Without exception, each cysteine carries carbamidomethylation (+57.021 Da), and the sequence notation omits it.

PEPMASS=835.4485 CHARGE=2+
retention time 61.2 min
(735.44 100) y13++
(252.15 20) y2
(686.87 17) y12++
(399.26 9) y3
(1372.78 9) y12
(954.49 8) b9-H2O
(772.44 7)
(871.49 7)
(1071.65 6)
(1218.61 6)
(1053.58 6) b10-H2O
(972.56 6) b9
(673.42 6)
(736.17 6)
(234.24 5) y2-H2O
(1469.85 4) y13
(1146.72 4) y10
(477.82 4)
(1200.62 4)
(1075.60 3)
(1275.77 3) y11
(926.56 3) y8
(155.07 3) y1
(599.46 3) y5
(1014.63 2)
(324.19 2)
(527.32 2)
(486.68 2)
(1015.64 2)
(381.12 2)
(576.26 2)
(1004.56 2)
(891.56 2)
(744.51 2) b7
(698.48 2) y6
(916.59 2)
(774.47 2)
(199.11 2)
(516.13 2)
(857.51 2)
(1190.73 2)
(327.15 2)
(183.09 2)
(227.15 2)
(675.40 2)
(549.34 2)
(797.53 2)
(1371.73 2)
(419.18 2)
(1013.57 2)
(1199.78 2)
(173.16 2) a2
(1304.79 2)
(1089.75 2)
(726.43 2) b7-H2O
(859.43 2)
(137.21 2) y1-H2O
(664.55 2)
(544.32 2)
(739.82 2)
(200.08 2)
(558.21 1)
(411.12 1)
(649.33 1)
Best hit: VTPPEGYEVVTVFPK(+8.01) (confident)
Modifications: a heavy SILAC label on K15; Theoretical neutral mass: 1668.8854 Da; Backbone bonds with an ion: 10 of 14; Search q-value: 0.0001; Organism: Homo sapiens; Observed mass: 1668.882 Da; Order not fixed by the main ion series: V1-T2, G6-Y7, E8-V9, T11-V12

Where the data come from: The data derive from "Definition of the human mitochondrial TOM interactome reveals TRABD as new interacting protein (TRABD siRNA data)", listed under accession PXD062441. Sample origin: Homo sapiens. Sample conditions: strain: HEK293 Flp-In T-REx; material: whole cell lysate; medium: SILAC DMEM high glucose with 10% dialyzed FBS; time: 72 h after siRNA transfection; silac mix: TRABD siRNA versus non-targeting siRNA. Proteins were subjected to digestion with trypsin. The measurements used Orbitrap Ascend as the mass spectrometer and HCD for fragmentation. Expect fragment mass errors of up to 0.5 m/z.